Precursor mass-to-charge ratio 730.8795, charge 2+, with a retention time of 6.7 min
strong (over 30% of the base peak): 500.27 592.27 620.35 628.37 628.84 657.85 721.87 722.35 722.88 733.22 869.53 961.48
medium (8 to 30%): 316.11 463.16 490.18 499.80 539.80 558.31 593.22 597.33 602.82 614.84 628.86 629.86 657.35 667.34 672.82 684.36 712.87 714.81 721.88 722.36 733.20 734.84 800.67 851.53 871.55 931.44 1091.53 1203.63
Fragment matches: {"463.16": "y4", "961.48": "y8", "1203.63": "y10 +IE", "500.27": "b4", "628.37": "b5 +K", "869.53": "b7 +KL", "499.80": "b8^2 +E", "628.84": "b10^2 +EE", "657.35": "b11^2 +G", "316.11": "y3-H2O", "851.53": "b7-H2O", "721.87": "prec-H2O^2", "722.36": "prec-NH3^2"}
Putative peptide: KEIEKKLEEEGE
Estimated confidence: 0.99
Modified residues: none
Molecular formula: C62H105N15O25
Monoisotopic mass: 1459.7406 Da
Error: +2.6 ppm
Share of listed intensity explained: 40%
Observed mass: 1459.744 Da
Residues whose order the peaks leave open: K1-E2, I3-E4, K6-L7

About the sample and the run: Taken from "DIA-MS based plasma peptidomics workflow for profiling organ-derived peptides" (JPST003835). Species: Mus musculus. Undigested sample; no protease applied. The instrument was timsTOF HT.